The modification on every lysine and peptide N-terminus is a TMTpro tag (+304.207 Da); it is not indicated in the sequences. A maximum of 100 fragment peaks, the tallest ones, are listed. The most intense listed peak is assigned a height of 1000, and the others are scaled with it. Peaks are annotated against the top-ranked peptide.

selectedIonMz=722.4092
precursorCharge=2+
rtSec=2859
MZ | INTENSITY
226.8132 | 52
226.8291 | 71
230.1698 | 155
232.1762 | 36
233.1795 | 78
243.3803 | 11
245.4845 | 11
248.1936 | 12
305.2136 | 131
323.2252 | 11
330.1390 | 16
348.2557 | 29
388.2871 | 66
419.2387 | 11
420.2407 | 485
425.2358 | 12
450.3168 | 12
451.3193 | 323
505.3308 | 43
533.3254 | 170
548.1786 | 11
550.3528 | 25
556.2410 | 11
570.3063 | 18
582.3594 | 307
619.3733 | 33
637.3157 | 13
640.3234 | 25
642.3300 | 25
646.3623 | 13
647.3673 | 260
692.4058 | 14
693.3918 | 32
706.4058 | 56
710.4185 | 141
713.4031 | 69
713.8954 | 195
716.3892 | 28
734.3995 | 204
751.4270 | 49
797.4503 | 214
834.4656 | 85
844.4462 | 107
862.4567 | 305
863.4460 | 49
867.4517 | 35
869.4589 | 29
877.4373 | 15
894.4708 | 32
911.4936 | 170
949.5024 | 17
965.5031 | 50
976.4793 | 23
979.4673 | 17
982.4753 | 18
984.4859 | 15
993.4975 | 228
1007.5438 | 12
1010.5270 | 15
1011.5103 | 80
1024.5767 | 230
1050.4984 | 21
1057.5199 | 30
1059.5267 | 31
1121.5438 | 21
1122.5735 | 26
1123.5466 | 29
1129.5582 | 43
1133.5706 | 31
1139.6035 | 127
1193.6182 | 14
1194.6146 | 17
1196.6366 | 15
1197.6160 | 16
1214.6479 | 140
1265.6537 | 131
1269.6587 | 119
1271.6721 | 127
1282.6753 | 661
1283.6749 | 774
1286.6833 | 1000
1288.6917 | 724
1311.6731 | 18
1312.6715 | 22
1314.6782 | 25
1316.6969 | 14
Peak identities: [(451.32, "y1+"), (582.36, "y2+"), (710.42, "y3+"), (797.45, "y4+"), (911.49, "y5+"), (1024.58, "y6+"), (420.24, "b1+"), (533.33, "b2+"), (647.37, "b3+"), (734.40, "b4+"), (862.46, "b5+"), (993.50, "b6+"), (692.41, "y3-H2O+"), (693.39, "y3-NH3+"), (894.47, "y5-NH3+"), (1007.54, "y6-NH3+"), (716.39, "b4-H2O+"), (844.45, "b5-H2O+"), (976.48, "b6-NH3+"), (505.33, "a2+"), (619.37, "a3+"), (706.41, "a4+"), (834.47, "a5+"), (965.50, "a6+"), (713.40, "precursor-H2O++"), (713.90, "precursor-NH3++"), (330.14, "int(NSQ)"), (305.21, "intact tag")]
Candidate: DLNSQMK (confident)
Monoisotopic mass: 1442.8048 Da
Matched intensity: 43%
Bond coverage: 6 of 6
Taxon: Bdellovibrio bacteriovorus
Neutral mass: 1442.804 Da
Order not shown by the fragments: none

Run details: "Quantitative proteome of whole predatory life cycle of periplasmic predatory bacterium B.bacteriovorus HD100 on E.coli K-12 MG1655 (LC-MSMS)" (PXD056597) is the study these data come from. Sample origin: Bdellovibrio bacteriovorus HD100. Sample details: strain: HD100 and K-12 MG1655; material: cell pellet; genotype: wild type; medium: Ca/HEPES buffer. Digest: trypsin. Source instrument: Orbitrap Fusion Lumos.